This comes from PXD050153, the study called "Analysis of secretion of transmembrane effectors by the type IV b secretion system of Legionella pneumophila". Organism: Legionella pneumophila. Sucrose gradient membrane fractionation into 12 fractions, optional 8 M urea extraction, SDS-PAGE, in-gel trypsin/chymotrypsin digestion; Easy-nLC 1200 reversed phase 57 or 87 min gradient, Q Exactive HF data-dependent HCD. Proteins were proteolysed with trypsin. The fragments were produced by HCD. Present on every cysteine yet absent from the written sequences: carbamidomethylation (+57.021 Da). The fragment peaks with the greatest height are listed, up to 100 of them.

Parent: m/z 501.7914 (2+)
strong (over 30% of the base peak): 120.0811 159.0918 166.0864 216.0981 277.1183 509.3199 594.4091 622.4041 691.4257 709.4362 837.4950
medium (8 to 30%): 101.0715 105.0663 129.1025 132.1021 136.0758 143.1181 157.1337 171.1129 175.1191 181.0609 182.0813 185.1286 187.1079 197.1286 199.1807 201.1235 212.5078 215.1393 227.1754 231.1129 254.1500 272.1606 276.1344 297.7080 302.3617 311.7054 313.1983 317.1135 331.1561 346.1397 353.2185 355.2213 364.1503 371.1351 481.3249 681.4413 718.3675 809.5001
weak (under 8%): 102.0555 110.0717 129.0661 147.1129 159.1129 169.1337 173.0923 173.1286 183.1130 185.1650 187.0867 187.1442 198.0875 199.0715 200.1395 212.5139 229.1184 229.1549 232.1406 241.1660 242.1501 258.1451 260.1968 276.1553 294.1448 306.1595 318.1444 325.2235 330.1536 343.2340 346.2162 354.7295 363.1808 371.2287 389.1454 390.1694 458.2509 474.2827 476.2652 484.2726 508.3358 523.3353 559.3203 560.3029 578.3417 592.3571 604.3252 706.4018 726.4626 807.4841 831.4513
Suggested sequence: VGRPVISQF 98%
Modified residues: none
Monoisotopic mass: 1001.5658 Da
Error: +2.4 ppm
Intensity explained: 60%
Cleavages seen: 5 of 8
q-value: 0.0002
Neutral mass: 1001.568 Da
Annotated peaks: 622.4041 [b6], 120.0811 [imm F], 166.0864 [y1], 509.3199 [b5], 594.4091 [a6], 837.4950 [b8], 216.0981 [internal-SQ], 709.4362 [b7], 691.4257 [b7-H2O], 277.1183 [y2-NH3], 276.1344 [y2-H2O], 101.0715 [imm Q], 809.5001 [a8], 364.1503 [y3-NH3], 313.1983 [b3], 197.1286 [internal-PV], 129.1025 [a2], 681.4413 [a7], 201.1235 [internal-IS], 481.3249 [a5], 311.7054 [b6++], 355.2213 [b7++], 173.1286 [internal-IS-CO], 294.1448 [y2], 169.1337 [internal-PV-CO], 346.2162 [b7-H2O++], 198.0875 [internal-SQ-H2O], 183.1130 [internal-IS-H2O]